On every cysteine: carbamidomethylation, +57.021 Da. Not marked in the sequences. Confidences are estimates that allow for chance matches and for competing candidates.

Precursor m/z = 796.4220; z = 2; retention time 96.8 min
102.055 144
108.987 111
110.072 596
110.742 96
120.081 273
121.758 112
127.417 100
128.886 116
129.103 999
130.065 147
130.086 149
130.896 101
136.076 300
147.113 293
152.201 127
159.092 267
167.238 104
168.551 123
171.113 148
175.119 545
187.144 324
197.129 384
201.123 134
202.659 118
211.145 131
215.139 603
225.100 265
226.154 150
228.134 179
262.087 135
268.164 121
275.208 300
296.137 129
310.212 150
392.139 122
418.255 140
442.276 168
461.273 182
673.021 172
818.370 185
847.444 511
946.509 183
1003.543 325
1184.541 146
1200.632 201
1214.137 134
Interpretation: ITLNM(+15.99)GVSEAVADKK, confident, 99%
Modifications: oxidation on M5 | Molecular formula: C67H118N18O24S | Theoretical neutral mass: 1590.8287 Da | Precursor error: +0.5 ppm | Share of listed intensity explained: 37% | Bonds covered: 5 of 14 | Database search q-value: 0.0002 | Taxon: Bordetella bronchiseptica | Neutral mass: 1590.829 Da | Residues the ladder does not order: I1-T2, L3-M5, G6-V11, A12-D13
What each peak is:
  129.103 y1-H2O
  215.139 b2
  197.129 b2-H2O
  1003.543 y10
  187.144 a2
  275.208 y2
  147.113 y1
  461.273 y4
  310.212 b3-H2O
  130.086 y1-NH3
  102.055 imm(E)

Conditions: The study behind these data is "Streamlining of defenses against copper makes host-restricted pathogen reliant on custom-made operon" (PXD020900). Origin (species): Bordetella bronchiseptica. Sample details: material: cells; medium: Stainer-Scholte medium. The digesting enzyme was trypsin. For these measurements the instrument was Q Exactive.